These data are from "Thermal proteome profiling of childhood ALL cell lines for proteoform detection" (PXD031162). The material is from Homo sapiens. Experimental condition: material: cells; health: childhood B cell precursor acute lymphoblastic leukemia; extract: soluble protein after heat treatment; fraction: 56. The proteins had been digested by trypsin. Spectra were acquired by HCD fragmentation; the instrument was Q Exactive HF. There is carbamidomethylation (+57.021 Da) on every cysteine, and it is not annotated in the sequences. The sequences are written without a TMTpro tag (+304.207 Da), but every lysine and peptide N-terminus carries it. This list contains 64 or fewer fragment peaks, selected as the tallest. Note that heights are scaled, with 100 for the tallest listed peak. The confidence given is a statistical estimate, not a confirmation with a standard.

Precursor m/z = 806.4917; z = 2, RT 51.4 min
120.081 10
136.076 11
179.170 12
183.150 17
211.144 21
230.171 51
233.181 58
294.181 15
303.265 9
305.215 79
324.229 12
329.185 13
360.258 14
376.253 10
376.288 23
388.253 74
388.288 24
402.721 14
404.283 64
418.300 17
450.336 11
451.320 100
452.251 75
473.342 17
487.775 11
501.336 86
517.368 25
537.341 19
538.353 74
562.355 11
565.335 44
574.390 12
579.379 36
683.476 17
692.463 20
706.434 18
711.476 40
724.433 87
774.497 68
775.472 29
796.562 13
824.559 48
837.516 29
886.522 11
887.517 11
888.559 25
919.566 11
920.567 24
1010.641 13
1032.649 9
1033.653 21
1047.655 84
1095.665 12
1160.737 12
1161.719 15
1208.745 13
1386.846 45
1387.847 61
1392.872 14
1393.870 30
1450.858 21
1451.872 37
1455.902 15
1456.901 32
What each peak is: 305.215 is whole tag, 324.229 is int(LPL), 451.320 is y(1), 452.251 is b(1), 501.336 is b(2)-CH4SO, 537.341 is a(2), 538.353 is y(2), 565.335 is b(2), 711.476 is b(4)-CH4SO, 724.433 is y(3), 774.497 is p-CH4SO++, 775.472 is b(4), 824.559 is b(5)-CH4SO, 837.516 is y(4), 888.559 is b(5), 1010.641 is b(6)-CH4SO, 1047.655 is y(6), 1160.737 is y(7)
First choice: M(ox)LPLIWSK
Estimated confidence: 99%
Other candidates: none close
Formula: C64[13C]14H128N12[15N]4O17S; Error: -1.7 ppm; Cleavages seen: 6 of 7; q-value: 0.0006; Protein: Condensin complex subunit 1 (NCAPD2, Q15021); Location: 678-685; Organism: Homo sapiens; Order taken from the database: P3-L4